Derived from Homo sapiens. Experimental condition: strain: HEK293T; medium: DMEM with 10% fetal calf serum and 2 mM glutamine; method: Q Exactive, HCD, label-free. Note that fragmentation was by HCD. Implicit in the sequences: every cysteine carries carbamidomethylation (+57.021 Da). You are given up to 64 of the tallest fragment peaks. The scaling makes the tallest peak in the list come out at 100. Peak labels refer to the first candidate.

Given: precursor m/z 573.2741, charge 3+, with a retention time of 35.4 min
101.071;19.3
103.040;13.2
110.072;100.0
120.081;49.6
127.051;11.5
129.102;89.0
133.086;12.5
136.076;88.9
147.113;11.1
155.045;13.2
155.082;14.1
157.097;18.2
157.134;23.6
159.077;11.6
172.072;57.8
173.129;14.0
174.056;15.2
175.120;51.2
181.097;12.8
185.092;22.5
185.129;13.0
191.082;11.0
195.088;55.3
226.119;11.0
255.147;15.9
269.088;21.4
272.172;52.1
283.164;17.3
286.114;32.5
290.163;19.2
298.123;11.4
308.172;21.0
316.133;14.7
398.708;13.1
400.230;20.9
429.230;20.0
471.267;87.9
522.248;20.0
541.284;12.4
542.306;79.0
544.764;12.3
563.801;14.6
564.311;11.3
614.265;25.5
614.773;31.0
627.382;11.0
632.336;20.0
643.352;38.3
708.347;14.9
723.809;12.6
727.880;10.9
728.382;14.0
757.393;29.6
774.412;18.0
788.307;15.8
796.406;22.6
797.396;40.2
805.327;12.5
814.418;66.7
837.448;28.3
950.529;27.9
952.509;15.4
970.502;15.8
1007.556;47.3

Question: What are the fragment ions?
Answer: {"imm(Q)": 101.07, "imm(F)": 120.08, "int GV-CO": 129.10, "b2-NH3": 155.05, "int GV": 157.10, "b2": 172.07, "y1": 175.12, "int PS": 185.09, "int QP": 226.12, "y2-NH3": 255.15, "b3-NH3": 269.09, "y2": 272.17, "b3": 286.11, "int PSM-H2O": 298.12, "int PSM": 316.13, "y8-H2O^2+": 398.71, "y3": 400.23, "y4": 471.27, "y5": 542.31, "y6": 643.35, "y14-NH3^2+": 708.35, "y7": 757.39, "b8-NH3": 788.31, "y8-H2O": 796.41, "y8-NH3": 797.40, "b8": 805.33, "y8": 814.42, "y10": 970.50}

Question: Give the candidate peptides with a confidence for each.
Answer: NGNPSMFGVGNTAAQPR
Confidence: almost certain, 99%